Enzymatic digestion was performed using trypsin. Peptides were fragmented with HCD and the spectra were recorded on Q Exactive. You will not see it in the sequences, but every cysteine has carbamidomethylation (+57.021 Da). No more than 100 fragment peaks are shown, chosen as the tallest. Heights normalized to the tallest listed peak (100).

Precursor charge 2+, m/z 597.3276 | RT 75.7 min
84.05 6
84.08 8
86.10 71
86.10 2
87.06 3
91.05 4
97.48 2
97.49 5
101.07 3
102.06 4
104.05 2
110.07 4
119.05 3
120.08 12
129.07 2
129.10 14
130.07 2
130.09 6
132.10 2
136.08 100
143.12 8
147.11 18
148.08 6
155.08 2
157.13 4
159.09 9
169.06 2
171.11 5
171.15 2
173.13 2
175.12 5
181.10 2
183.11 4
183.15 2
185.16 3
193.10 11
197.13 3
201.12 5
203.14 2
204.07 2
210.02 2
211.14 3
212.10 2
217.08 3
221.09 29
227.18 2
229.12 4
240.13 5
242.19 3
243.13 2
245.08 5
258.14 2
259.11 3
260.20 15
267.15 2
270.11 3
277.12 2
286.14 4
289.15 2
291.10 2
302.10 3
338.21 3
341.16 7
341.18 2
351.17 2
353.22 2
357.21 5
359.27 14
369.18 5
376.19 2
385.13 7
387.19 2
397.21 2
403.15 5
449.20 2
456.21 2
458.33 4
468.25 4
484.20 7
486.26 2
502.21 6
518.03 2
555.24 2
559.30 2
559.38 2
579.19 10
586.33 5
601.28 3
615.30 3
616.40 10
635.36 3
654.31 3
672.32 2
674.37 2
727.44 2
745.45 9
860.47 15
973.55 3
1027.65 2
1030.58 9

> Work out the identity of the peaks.
147.11 y1, 260.20 y2, 359.27 y3, 458.33 y4, 559.38 y5, 616.40 y6, 745.45 y7, 860.47 y8, 1030.58 y10, 221.09 b2, 449.20 b4, 129.10 y1-H2O, 130.09 y1-NH3, 242.19 y2-H2O, 727.44 y7-H2O, 193.10 a2, 143.12 internal GL-CO, 171.11 internal GL, 173.13 internal TV-CO, 183.11 internal TV-H2O, 201.12 internal TV, 217.08 internal DE-CO, 229.12 internal LD, 240.13 internal GTV-H2O, 245.08 internal DE, 258.14 internal GTV, 286.14 internal GLD, 302.10 internal DEG, 357.21 internal GTVV, 387.19 internal EGTV, 403.15 internal DEGT, 84.05 Imm-E-H2O, 84.08 Imm-K-NH3, 86.10 Imm-L/I, 102.06 Imm-E, 136.08 Imm-Y

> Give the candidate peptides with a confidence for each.
1. YGLDEGTVVLK - very high

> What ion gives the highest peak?
The annotation at m/z 136.08 is Imm-Y, which stands for the immonium ion of tyrosine.

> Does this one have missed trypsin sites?
No.

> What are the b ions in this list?
b2 and b4.

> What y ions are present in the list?
y1, y2, y3, y4, y5, y6, y7, y8 and y10.